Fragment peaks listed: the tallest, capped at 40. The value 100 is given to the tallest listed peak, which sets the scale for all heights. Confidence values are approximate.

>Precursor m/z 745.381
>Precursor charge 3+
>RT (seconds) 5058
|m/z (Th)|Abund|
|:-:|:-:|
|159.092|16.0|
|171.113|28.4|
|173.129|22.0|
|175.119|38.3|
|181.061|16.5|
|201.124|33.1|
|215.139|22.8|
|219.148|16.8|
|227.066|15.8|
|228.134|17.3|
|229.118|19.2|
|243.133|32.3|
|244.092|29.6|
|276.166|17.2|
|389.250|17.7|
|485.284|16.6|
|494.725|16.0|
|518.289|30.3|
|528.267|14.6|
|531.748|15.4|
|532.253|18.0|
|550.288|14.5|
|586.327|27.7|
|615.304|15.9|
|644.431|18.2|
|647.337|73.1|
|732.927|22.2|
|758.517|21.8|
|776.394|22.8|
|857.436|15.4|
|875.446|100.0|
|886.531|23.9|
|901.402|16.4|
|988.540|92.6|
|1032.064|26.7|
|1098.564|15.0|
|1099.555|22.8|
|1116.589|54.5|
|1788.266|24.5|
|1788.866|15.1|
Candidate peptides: {"QDFGDKINSLQLEVEELTR": "secure"}
Modified residues: none; Backbone bonds with an ion: 8 of 18; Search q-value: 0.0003; Stretches of unproven order: Q1-D2, F3-L10, Q11-L12, E13-V14
Annotated peaks: 173.129 = int(SL-CO), 175.119 = y1, 201.124 = int(SL), 215.139 = int(LT), 227.066 = b2-NH3, 228.134 = int(IN), 229.118 = int(EV), 243.133 = int(LE), 244.092 = b2, 276.166 = y2, 389.250 = y3, 494.725 = b9-NH3(2+), 518.289 = y4, 550.288 = y9-NH3(2+), 647.337 = y5, 857.436 = y7-H2O, 875.446 = y7, 901.402 = b8-NH3, 1099.555 = y9-NH3, 1116.589 = y9

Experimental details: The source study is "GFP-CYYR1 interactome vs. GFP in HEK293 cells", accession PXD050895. Taxonomy: Homo sapiens. The digesting enzyme was trypsin. Tandem mass spectra were obtained on Q Exactive HF-X by means of HCD fragmentation.